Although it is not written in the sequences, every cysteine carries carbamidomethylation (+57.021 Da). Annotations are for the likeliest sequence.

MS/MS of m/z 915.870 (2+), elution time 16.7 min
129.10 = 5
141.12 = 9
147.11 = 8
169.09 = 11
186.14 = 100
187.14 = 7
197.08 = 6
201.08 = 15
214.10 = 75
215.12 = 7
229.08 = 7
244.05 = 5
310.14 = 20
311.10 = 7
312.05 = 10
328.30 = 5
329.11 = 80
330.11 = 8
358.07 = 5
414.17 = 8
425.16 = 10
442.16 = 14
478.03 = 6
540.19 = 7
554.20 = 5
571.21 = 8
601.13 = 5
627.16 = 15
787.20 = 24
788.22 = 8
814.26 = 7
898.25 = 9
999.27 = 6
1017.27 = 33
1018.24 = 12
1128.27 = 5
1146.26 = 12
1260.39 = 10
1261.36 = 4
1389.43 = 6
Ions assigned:
y1 147.11
y2 310.14
y4 540.19
y5 627.16
y6 787.20
y8 1017.27
y9 1146.26
y10 1260.39
b2 214.10
b3 329.11
b4 442.16
b5 571.21
b7 814.26
y1-H2O 129.10
y8-H2O 999.27
y9-H2O 1128.27
b2-NH3 197.08
b3-NH3 312.05
b5-NH3 554.20
a2 186.14
a4 414.17
y3 or b4-NH3 425.16
y7-H2O or b8-NH3 898.25
y6 13C 788.22
y8 13C 1018.24
y10 13C 1261.36
Likeliest peptide: NVDIENETECSDDYK (confidence 0.99)
Molecular formula: C73H111N19O34S
Monoisotopic mass: 1829.7262 Da
Matched intensity: 83%
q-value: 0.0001
Precursor neutral mass: 1829.725 Da
Order not shown by the fragments: N1-V2, T8-E9

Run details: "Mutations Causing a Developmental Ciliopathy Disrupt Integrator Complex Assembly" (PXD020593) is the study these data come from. Species in the dataset: Drosophila melanogaster and Homo sapiens. Sample conditions: strain: S2. Proteins were proteolysed with trypsin. Note that the instrument was Orbitrap Fusion. The fragment scans are low resolution (about ±0.5 m/z).